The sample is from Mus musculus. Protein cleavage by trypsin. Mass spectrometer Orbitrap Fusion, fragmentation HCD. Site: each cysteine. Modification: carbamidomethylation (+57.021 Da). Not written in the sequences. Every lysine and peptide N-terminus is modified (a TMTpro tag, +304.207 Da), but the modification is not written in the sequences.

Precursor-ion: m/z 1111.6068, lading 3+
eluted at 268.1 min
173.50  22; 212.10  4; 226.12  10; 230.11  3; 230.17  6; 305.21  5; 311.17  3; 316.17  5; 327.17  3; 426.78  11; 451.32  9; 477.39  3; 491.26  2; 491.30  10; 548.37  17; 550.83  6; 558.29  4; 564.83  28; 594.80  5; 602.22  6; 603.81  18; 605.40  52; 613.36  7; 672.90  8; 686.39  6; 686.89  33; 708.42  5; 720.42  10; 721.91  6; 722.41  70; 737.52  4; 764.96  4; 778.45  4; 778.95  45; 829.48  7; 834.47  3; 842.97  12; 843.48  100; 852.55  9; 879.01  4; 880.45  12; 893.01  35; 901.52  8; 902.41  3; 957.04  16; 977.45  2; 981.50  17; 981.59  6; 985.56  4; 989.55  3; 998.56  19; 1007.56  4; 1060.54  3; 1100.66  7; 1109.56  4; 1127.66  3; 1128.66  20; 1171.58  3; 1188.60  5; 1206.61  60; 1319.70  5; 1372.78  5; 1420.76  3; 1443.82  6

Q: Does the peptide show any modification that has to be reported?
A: No modification to report.

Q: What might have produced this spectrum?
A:
* KDEFPFALEVQTLPQTCDGPK 0.99

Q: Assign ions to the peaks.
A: 451.32 y1, 548.37 y2, 605.40 y3, 720.42 y4, 880.45 y5, 981.50 y6, 491.26 y6^2, 1109.56 y7, 1206.61 y8, 603.81 y8^2, 1319.70 y9, 737.52 b1, 852.55 b2, 426.78 b2^2, 981.59 b3, 491.30 b3^2, 1128.66 b4, 564.83 b4^2, 613.36 b5^2, 1372.78 b6, 686.89 b6^2, 1443.82 b7, 722.41 b7^2, 778.95 b8^2, 843.48 b9^2, 893.01 b10^2, 957.04 b11^2, 1007.56 b12^2, 1188.60 y8-H2O, 594.80 y8-H2O^2, 834.47 b9-H2O^2, 998.56 b12-H2O^2, 1100.66 a4, 212.10 int(QT-H2O), 226.12 int(PQ), 230.11 int(QT), 316.17 int(PFA), 327.17 int(PQT), 558.29 int(PFALE), 602.22 int(PQTCD), 305.21 intact tag

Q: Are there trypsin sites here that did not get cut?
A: Yes; the enzyme missed 1, after K1.

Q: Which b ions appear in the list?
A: b1, b2, b3, b4, b5, b6, b7, b8, b9, b10, b11 and b12.

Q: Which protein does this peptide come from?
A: Alpha-2-macroglobulin (A2M, Q7SIH1, Bos taurus), residues 1373 to 1393.

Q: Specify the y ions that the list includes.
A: y1, y2, y3, y4, y5, y6, y7, y8 and y9.